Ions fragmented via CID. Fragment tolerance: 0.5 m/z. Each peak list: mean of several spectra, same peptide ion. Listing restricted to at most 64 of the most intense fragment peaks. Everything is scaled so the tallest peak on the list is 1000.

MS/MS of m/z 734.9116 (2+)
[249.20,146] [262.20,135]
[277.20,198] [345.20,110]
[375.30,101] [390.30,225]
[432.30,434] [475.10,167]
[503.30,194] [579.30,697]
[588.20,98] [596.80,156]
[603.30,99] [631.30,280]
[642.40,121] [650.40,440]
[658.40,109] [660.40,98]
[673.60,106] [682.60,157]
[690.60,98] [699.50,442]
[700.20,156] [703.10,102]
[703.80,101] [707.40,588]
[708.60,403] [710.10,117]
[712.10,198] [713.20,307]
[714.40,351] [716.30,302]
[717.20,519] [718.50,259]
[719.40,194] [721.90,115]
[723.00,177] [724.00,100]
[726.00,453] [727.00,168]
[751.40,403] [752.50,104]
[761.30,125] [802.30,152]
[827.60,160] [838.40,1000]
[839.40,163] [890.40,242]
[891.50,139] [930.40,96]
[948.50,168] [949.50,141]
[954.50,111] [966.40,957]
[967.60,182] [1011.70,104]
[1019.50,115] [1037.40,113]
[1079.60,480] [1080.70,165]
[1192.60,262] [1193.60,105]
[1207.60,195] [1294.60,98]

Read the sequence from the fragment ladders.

Taking the precursor at m/z 734.9116 with its charge of 2+, we get a neutral mass of 1467.809 Da.

From a start of water plus a proton (19.018), the y ions read from the C-terminal end:
y2 262.20: +243.18 = a gap (could be D + K/Q, or E + N, or G + W, or R + S, in either order)
y3 375.30: +113.10 = L/I
y4 432.30: +57.00 = G
y5 579.30: +147.00 = F
y6 650.40: +71.10 = A
y7 751.40: +101.00 = T
y8 838.40: +87.00 = S
y9 966.40: +128.00 = K/Q
y10 1079.60: +113.20 = L/I
y11 1192.60: +113.00 = L/I
Between the last y ion and the whole peptide (MH+): 276.22 = a gap (could be E + F, or E + M(+15.99), or L/I + Y, in either order)

b ions in order from the N-terminus, measured from a proton (1.007):
b2 277.20: +276.19 = a gap (could be E + F, or E + M(+15.99), or L/I + Y, in either order)
b3 390.30: +113.10 = L/I
b4 503.30: +113.00 = L/I
b5 631.30: +128.00 = K/Q
b6 718.50: +87.20 = S
b8 890.40: +171.90 = a gap (could be A + T, or D + G, in either order)
b9 1037.40: +147.00 = F
b11 1207.60: +170.20 = a gap (could be A + V, or G + L/I, in either order)
b12 1294.60: +87.00 = S
From the final b ion to the full peptide (MH+, water subtracted): 156.21 = R

That gives [276.19 Da]LL(K/Q)STAFGLSR; these steps do not settle the rest. L is written for L/I.

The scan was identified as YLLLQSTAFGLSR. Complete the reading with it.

YL weighs 276.147, for the gap of 276.19.
Peptide mass: 1467.809 Da (calculated).

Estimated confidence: 99%
Identified fragments: 249.20 is a2 | 262.20 is y2 | 277.20 is b2 | 375.30 is y3 | 390.30 is b3 | 432.30 is y4 | 503.30 is b4 | 579.30 is y5 | 596.80 is y11++ | 603.30 is a5 | 631.30 is b5 | 650.40 is y6 | 718.50 is b6 | 726.00 is prec-H2O++ | 751.40 is y7 | 752.50 is y7 M+1 | 838.40 is y8 | 839.40 is y8 M+1 | 890.40 is b8 | 891.50 is b8 M+1 | 948.50 is y9-H2O | 966.40 is y9 | 967.60 is y9 M+1 | 1019.50 is b9-H2O | 1037.40 is b9 | 1079.60 is y10 | 1080.70 is y10 M+1 | 1192.60 is y11 | 1193.60 is y11 M+1 | 1207.60 is b11 | 1294.60 is b12